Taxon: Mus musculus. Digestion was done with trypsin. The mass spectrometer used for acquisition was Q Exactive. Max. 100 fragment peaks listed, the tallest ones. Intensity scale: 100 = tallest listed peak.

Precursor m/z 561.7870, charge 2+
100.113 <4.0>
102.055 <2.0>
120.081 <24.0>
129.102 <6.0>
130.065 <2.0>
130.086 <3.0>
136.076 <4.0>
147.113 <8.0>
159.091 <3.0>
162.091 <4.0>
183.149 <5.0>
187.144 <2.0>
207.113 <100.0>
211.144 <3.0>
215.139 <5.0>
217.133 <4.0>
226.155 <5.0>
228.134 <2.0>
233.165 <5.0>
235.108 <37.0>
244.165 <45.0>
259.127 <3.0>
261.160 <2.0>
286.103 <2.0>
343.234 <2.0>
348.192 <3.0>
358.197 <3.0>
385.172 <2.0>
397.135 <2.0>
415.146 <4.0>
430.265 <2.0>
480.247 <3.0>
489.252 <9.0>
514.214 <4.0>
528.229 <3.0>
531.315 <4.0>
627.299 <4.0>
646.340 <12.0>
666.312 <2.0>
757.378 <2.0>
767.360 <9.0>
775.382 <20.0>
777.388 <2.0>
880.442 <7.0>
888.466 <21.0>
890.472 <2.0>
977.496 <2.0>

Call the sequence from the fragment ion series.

Neutral precursor mass: 1121.559 Da, from m/z 561.7870 at charge 2+.

y-ion series, C-terminus onward, starting at 19.018 (water plus a proton):
y1 147.113: +128.095 = K
y2 244.165: +97.052 = P
y3 343.234: +99.069 = V
y4 430.265: +87.031 = S
y5 531.315: +101.050 = T
y6 646.340: +115.025 = D
y7 775.382: +129.042 = E
y8 888.466: +113.084 = L/I
The last y ion falls 234.10 short of MH+, which corresponds to tentatively A + Y, or F + S, or H + P, order unknown

We read the b series from the N-terminus, starting from a proton (1.007):
b2 235.108: +234.101 = tentatively A + Y, or F + S, or H + P, order unknown
b3 348.192: +113.084 = L/I

From these steps alone: {234.101}LEDTSVPK. L is written for L/I.

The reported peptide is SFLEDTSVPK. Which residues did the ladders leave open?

SF accounts for the 234.101 gap (calc. 234.100).
The whole peptide comes to 1121.560 Da, against 1121.559 measured.

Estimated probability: 99%
Interpreted peaks: 207.113 [a2], 244.165 [y2], 235.108 [b2], 120.081 [immonium F], 888.466 [y8], 775.382 [y7], 646.340 [y6], 147.113 [y1], 129.102 [y1-H2O], 226.155 [y2-H2O], 233.165 [int(FL-CO)], 531.315 [y5], 130.086 [y1-NH3], 348.192 [b3], 102.055 [immonium E], 261.160 [int(FL)], 343.234 [y3], 430.265 [y4], 757.378 [y7-H2O]